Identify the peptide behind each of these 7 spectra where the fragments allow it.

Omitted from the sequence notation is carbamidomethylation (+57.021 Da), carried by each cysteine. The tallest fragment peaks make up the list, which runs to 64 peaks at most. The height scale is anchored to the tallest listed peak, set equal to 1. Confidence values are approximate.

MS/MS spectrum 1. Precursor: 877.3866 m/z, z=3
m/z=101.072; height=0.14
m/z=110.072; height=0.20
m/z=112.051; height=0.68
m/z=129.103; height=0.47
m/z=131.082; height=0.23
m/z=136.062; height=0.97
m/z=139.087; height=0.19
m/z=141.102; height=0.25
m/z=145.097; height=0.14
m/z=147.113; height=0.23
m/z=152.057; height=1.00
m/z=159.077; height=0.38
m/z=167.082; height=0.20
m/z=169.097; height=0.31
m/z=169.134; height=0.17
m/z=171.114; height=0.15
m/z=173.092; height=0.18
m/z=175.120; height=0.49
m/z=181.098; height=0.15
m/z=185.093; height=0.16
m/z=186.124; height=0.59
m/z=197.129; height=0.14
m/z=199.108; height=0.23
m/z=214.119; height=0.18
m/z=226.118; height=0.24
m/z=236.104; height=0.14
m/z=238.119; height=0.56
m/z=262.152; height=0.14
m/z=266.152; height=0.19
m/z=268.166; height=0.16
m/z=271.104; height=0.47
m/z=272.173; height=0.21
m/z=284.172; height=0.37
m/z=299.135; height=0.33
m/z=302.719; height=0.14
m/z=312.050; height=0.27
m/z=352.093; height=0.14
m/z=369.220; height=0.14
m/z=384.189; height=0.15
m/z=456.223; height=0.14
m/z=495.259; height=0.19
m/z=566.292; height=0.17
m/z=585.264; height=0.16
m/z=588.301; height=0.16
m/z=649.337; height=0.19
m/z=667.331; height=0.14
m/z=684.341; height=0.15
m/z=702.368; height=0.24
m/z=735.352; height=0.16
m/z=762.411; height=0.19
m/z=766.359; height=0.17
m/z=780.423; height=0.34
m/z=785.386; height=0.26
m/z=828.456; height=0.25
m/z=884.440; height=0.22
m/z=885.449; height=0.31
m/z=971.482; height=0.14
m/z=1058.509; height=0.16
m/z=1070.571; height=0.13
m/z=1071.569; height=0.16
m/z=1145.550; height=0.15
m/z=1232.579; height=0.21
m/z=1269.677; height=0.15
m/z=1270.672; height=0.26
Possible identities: no peptide assigned

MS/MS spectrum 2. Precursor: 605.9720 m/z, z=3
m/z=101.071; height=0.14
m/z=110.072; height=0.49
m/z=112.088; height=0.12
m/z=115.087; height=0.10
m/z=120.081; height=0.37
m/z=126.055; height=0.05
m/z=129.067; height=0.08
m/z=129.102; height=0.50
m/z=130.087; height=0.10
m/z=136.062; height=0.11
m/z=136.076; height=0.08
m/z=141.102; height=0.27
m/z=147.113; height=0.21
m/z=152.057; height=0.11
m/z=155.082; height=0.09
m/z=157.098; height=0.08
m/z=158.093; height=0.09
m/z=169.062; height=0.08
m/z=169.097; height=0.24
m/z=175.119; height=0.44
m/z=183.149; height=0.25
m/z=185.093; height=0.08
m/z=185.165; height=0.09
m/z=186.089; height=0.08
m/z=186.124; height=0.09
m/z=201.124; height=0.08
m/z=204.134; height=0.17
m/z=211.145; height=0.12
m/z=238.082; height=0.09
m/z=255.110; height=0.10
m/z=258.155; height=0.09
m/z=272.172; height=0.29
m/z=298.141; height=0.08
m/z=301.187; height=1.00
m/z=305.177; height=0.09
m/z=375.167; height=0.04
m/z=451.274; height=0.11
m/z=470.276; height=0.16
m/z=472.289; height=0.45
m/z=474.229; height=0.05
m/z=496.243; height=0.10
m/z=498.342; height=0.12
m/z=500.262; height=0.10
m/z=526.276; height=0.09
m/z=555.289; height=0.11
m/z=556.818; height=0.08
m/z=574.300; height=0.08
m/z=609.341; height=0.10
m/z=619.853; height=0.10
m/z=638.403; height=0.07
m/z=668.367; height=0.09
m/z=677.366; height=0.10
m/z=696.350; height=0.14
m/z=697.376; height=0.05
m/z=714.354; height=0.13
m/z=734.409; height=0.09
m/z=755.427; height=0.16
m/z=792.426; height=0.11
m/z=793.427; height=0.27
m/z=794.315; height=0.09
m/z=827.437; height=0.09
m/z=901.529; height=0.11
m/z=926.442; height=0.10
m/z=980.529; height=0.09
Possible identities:
1. TRQGT[+79.9663]STLVGTFSVPGK - tentative, 40%
2. TRQGTS[+79.9663]TLVGTFSVPGK - doubtful, 30%
3. TRQGTST[+79.9663]LVGTFSVPGK - doubtful, 20%
4. T[+79.9663]RQGTSTLVGTFSVPGK - doubtful, 5%
The doubt is over which residue is modified.
Ion assignments, taking the likeliest candidate: {"immonium Q": 101.071, "immonium R-NH3": 112.088, "immonium F": 120.081, "y1-H2O": 129.102, "y1-NH3": 130.087, "y1": 147.113, "y2-H2O": 186.124, "y2": 204.134, "b2": 258.155, "y3": 301.187, "b5-H3PO4": 526.276, "b7-H3PO4": 714.354, "y8": 792.426, "b7-H2O": 794.315, "b8-H3PO4": 827.437}

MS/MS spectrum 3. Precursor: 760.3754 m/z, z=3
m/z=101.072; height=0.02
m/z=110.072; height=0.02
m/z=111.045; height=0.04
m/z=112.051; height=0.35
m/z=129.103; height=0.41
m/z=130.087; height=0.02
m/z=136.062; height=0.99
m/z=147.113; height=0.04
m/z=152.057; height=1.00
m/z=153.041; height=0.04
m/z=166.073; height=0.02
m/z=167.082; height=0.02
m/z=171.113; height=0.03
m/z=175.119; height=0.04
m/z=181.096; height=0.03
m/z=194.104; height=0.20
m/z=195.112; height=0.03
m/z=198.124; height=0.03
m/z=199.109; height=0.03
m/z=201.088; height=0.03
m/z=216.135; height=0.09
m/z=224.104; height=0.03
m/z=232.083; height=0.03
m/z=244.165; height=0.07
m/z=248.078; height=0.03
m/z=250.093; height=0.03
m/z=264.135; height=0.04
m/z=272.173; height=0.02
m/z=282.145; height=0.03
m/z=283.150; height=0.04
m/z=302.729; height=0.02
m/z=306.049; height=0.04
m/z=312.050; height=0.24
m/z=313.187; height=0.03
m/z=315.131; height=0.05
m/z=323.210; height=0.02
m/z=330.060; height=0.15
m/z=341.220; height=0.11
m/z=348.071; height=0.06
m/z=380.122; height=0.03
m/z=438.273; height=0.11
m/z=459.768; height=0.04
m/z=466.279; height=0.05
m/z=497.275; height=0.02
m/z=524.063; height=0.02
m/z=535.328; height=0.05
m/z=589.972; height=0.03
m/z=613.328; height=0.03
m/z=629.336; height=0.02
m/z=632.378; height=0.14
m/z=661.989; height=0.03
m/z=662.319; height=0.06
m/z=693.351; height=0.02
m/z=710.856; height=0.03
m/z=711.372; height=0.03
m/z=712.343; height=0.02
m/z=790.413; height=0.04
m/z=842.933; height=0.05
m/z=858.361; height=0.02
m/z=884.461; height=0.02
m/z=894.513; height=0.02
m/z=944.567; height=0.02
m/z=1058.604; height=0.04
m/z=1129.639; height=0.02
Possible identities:
1. SKPTT[+79.9663]PSNEQAGGPSKPPPPPK - fairly confident, 85%
2. SKPT[+79.9663]TPSNEQAGGPSKPPPPPK - doubtful, 5%
The doubt is over which residue is modified.
Modifications: phosphorylation on T5
Formula: C96H156N27O35P
Calculated mass: 2278.0995 Da
Mass error: +2.1 ppm
Cleavages seen: 12 of 21
Order taken from the database: S1-K2, T4-T5, P6-Q10, P14-K16
Ion assignments, taking the likeliest candidate: {"immonium Q": 101.072, "y1-H2O": 129.103, "y1-NH3": 130.087, "y1": 147.113, "y3++": 171.113, "b2-H2O": 198.124, "b2-NH3": 199.109, "b2": 216.135, "y2": 244.165, "b3": 313.187, "y3-H2O": 323.210, "y3": 341.220, "y4": 438.273, "b5-H3PO4": 497.275, "y5": 535.328, "y6": 632.378, "y17++": 842.933, "y18-H3PO4++": 884.461, "y9": 944.567, "y11": 1058.604, "y12": 1129.639}

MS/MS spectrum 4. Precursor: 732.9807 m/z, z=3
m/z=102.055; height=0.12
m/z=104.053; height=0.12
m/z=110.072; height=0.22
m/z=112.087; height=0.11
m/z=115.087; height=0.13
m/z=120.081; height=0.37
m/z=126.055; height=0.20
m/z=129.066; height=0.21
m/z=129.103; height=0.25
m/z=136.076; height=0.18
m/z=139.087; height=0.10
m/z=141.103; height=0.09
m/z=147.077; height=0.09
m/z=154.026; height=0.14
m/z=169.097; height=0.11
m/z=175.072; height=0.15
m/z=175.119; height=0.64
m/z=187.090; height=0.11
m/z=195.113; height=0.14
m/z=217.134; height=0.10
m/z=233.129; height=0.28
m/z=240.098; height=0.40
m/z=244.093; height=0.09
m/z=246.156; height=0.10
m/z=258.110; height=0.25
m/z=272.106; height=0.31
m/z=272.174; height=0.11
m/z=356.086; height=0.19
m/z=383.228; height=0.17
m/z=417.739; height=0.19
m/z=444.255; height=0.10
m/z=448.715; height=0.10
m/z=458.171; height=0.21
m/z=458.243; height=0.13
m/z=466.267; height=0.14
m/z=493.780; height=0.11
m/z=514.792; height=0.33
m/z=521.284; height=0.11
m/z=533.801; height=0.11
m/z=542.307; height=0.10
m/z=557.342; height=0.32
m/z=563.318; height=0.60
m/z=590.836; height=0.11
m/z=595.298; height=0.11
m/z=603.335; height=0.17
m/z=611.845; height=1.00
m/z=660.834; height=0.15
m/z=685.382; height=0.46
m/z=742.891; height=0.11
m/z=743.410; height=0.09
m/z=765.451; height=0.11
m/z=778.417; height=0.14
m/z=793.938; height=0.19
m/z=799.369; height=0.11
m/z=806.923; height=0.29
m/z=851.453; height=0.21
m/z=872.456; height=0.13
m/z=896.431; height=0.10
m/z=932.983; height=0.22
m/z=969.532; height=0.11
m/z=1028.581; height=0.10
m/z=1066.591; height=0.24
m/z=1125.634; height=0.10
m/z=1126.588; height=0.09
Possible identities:
1. SST[+79.9663]MGADFPPPPS[+79.9663]PHSLRR - leaning, 65%
2. S[+79.9663]STMGADFPPPPS[+79.9663]PHSLRR - doubtful, 20%
3. SS[+79.9663]TMGADFPPPPS[+79.9663]PHSLRR - doubtful, 15%
The doubt is over which residue is modified.
Ion assignments, taking the likeliest candidate: {"immonium M": 104.053, "immonium H": 110.072, "immonium R-NH3": 112.087, "immonium F": 120.081, "internal GA": 129.066, "a2": 147.077, "b2": 175.072, "y1": 175.119, "internal PP": 195.113, "internal GAD": 244.093, "b3-H3PO4": 258.110, "b3": 356.086, "y6++": 383.228, "y7-H3PO4++": 417.739, "y8-H3PO4++": 466.267, "y9-H3PO4++": 514.792, "y10-H3PO4++": 563.318, "y11-H3PO4++": 611.845, "y11++": 660.834, "y12-H3PO4++": 685.382, "y13-H3PO4++": 742.891, "y6": 765.451, "y14-H3PO4++": 778.417, "y15-H3PO4++": 806.923, "y9-H3PO4": 1028.581, "y10-H3PO4": 1125.634}

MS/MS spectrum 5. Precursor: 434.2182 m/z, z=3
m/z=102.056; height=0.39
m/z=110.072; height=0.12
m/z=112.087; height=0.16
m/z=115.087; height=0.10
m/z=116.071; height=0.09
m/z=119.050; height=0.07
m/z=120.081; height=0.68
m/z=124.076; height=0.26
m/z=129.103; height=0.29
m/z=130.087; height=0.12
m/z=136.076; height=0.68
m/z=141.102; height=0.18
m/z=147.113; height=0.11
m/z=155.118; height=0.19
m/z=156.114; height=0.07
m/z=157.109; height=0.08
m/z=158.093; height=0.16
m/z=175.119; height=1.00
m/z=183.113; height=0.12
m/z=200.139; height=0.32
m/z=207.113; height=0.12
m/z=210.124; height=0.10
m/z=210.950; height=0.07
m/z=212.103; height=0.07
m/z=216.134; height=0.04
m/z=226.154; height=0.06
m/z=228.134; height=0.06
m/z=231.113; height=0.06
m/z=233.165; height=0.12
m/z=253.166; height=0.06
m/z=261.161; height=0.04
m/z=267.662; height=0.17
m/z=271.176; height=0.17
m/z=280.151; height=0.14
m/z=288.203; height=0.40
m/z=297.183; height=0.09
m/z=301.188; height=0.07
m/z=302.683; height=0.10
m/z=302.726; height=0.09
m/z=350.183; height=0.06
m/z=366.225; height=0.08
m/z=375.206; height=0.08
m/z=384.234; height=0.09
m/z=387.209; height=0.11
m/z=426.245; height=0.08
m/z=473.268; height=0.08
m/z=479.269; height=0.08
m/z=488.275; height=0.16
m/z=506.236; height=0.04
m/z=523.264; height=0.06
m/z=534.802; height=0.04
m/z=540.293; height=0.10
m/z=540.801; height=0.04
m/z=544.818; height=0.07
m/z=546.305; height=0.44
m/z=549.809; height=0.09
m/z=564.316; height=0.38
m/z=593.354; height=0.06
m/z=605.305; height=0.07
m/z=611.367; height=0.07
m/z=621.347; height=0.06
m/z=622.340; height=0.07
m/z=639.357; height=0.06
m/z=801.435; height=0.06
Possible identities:
1. NIRSS[+79.9663]VEFLR - tentative, 60%
2. NIRS[+79.9663]SVEFLR - tentative, 40%
The doubt is over which residue is modified.
Ion assignments, taking the likeliest candidate: {"immonium E": 102.056, "immonium R-NH3": 112.087, "immonium F": 120.081, "y1-H2O": 157.109, "y1-NH3": 158.093, "y1": 175.119, "a2": 200.139, "b2-H2O": 210.124, "b2": 228.134, "internal FL-CO": 233.165, "internal FL": 261.161, "y2-NH3": 271.176, "y2": 288.203, "b3-H2O": 366.225, "b3": 384.234, "y8-H3PO4++": 488.275, "b5-H3PO4": 540.293, "y9-H3PO4++": 544.818, "y4-H2O": 546.305, "y4": 564.316, "b6-H3PO4": 639.357}

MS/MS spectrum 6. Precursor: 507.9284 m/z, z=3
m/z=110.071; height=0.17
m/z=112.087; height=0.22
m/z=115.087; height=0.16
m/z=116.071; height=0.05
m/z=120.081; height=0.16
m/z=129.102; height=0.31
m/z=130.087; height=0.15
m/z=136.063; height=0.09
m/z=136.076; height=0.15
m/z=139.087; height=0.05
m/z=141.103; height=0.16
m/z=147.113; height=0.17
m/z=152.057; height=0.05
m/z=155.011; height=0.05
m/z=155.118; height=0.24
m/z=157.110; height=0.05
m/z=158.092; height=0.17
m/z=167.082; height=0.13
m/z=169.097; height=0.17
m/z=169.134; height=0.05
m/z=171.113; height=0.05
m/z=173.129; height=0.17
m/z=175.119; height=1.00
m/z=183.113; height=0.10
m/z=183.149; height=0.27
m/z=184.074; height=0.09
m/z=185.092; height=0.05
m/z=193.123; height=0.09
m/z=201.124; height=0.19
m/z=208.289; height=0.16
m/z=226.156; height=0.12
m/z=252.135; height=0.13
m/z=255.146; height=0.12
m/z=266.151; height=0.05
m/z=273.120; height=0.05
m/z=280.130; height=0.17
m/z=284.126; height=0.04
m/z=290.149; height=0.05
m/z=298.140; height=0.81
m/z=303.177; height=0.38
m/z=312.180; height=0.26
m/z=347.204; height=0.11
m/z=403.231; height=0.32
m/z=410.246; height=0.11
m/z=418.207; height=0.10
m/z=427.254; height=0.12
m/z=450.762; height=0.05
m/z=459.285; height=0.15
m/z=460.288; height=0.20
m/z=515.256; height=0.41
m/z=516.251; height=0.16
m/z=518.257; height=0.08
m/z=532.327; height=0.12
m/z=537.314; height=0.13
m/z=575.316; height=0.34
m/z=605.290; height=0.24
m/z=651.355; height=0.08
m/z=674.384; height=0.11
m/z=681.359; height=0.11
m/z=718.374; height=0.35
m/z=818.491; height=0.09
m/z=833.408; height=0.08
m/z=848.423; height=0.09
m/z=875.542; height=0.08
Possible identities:
1. VPTANVS[+79.9663]VVDLTAR - leaning, 75%
2. VPT[+79.9663]ANVSVVDLTAR - doubtful, 15%
The doubt is over which residue is modified.
Ion assignments, taking the likeliest candidate: {"immonium R-NH3": 112.087, "y1-H2O": 157.110, "y1-NH3": 158.092, "a2": 169.134, "y1": 175.119, "y3": 347.204, "internal VVDL": 427.254, "y4": 460.288, "y5": 575.316, "y6": 674.384}

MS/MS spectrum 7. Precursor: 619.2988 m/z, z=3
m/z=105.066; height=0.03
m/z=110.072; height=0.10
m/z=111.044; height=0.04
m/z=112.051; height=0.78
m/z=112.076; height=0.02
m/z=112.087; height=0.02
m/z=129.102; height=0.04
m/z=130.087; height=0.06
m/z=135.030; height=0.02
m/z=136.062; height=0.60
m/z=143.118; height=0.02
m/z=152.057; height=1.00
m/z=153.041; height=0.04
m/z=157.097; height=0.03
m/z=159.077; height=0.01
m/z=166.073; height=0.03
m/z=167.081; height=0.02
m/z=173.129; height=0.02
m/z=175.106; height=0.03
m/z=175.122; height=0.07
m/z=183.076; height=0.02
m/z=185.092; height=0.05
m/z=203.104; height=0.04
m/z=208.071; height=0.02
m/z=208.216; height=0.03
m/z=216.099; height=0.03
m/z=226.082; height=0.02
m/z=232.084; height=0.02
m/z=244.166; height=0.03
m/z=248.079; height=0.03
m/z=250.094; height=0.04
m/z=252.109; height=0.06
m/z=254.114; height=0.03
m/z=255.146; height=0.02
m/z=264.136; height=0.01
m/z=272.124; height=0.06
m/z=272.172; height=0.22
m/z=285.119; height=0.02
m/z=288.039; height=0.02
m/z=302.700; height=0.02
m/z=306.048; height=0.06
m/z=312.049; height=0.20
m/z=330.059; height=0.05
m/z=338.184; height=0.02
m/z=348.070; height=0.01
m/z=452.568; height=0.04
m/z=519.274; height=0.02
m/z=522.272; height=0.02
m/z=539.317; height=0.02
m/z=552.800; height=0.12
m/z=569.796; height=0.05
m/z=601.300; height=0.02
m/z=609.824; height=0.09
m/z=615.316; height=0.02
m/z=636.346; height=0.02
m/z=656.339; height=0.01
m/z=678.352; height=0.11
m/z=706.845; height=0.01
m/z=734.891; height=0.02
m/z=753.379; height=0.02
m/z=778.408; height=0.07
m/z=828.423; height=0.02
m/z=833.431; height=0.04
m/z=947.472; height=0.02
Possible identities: not identified

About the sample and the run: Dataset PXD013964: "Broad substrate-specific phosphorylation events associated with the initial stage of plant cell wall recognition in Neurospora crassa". Species of origin: Neurospora crassa. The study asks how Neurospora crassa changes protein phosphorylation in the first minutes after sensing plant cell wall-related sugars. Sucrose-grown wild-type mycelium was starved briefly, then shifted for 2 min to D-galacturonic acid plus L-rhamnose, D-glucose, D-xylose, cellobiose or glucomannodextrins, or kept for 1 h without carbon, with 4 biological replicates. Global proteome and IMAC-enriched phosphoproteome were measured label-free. Instrument | Q Exactive.